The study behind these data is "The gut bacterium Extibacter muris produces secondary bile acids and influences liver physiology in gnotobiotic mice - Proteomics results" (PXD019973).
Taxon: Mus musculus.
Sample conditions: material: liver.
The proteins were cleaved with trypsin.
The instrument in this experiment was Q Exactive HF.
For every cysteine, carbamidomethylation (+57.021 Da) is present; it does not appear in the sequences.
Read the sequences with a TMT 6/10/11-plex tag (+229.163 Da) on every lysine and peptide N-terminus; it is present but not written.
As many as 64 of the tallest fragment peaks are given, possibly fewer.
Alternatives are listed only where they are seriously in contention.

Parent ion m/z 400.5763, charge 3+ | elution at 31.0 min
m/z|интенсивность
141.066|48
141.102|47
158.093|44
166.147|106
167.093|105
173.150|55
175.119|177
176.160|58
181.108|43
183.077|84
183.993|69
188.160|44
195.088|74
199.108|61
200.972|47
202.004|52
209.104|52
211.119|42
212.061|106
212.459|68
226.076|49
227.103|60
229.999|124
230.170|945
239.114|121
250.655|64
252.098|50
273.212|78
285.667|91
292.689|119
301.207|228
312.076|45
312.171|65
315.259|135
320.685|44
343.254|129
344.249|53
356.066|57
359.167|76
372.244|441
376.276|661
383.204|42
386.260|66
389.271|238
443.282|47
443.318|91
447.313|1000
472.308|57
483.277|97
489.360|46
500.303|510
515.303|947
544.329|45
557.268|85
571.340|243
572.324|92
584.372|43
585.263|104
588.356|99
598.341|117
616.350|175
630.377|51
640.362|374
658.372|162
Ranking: {"IGDTHAK": "probable, 90%"}
PTMs: only the fixed ones
Molecular formula: C47[13C]8H92N12[15N]2O15
Calculated monoisotopic mass: 1198.7076 Da
Error: -0.4 ppm
Intensity explained: 45%
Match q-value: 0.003
Protein's organism: Mus musculus
Observed mass: 1198.707 Da
Explained peaks: y2 447.313 | b3 515.303 | intact tag 230.170 | y1 376.276 | b4 616.350 | a1 315.259 | b1 343.254 | y3²⁺ 292.689 | b4-H2O 598.341 | a4 588.356 | y3 584.372